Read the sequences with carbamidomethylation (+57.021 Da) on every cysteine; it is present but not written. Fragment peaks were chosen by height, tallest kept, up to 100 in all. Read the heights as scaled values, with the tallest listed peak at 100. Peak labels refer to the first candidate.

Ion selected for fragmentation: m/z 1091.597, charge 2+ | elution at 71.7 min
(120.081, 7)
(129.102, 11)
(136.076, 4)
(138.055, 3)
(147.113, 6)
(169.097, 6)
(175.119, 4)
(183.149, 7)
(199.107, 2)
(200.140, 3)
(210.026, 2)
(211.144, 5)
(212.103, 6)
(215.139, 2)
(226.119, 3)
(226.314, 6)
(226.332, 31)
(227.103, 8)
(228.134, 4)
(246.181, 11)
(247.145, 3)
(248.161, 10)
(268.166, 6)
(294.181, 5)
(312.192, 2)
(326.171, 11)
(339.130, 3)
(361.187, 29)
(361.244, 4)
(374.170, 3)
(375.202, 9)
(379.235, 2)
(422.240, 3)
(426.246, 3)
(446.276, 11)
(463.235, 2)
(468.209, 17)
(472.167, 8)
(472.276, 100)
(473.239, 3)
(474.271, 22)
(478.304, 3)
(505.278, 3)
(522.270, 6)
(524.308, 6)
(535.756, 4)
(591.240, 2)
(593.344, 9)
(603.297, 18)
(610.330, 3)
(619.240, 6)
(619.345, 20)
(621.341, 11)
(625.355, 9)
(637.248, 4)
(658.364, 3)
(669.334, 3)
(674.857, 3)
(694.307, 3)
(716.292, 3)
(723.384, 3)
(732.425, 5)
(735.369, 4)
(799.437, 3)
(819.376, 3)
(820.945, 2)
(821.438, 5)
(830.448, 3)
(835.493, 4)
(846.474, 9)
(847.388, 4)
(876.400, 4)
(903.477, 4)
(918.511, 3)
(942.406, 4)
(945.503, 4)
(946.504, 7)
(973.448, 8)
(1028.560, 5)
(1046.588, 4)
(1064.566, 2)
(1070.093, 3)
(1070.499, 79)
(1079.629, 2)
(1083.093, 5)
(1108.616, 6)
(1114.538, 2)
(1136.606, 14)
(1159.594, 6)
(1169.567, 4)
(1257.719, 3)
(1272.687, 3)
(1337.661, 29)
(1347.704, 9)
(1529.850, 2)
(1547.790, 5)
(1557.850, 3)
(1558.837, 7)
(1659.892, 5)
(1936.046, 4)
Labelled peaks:
147.113 → y1
248.161 → y2
361.244 → y3
524.308 → y4
625.355 → y5
835.493 → y7
1046.588 → y9
1659.892 → y15
830.448 → y15²⁺
426.246 → b4
610.330 → b6
1136.606 → b11
1347.704 → b13
1557.850 → b15
129.102 → y1-H2O
820.945 → b16-H2O²⁺
821.438 → b16-NH3²⁺
1108.616 → a11
1529.850 → a15
1083.093 → p-NH3²⁺
136.076 → Y immonium
Proposed sequence: RTPAPSPQTSIPNPITYLTK
Reliability: probable
Protein match: NADH dehydrogenase [ubiquinone] 1 beta subcomplex subunit 10 (Ndufb10, A6HCX0)
Observed mass: 2181.179 Da
Another precursor seems to contribute: ESGTDFPIPAVPPGTDPETEK (2+, m/z 1092.52): y5 603.297, b6 637.248, y7 819.376, b8 847.388, y8 876.400, y9 973.448, y10 1070.499, b11 1114.538, y11 1169.567, y13 1337.661, y15 1547.790

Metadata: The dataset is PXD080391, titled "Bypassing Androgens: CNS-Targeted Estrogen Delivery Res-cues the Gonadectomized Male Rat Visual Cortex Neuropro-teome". In terms of species, the sample is from Rattus norvegicus. Conditions of this sample: strain: Brown Norway; material: visual cortex; treatment: orchiectomy. The enzyme used for digestion was trypsin. The instrument was Orbitrap Exploris 480.